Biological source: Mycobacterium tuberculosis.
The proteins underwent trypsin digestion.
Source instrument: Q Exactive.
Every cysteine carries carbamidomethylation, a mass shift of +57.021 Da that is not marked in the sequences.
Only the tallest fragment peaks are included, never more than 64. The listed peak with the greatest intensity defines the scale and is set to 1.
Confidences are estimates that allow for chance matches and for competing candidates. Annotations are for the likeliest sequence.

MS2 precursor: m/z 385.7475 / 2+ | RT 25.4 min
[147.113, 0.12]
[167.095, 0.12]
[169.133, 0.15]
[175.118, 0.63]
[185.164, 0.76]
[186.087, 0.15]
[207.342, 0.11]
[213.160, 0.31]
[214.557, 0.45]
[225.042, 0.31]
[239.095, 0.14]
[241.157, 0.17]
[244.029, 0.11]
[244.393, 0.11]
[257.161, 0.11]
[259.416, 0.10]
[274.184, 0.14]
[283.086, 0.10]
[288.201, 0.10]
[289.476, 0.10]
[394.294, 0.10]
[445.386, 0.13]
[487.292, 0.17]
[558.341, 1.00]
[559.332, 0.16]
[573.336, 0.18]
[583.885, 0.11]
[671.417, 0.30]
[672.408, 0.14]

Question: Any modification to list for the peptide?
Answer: The answer is no.

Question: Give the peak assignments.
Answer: 558.341 = y(5), 185.164 = a(2), 175.118 = y(1), 213.160 = b(2), 671.417 = y(6), 487.292 = y(4), 186.087 = int. AN, 274.184 = y(2), 257.161 = y(2)-17

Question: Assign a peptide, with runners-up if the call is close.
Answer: VLANVVR
Certainty: almost certain

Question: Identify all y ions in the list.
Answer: y1, y2, y4, y5 and y6.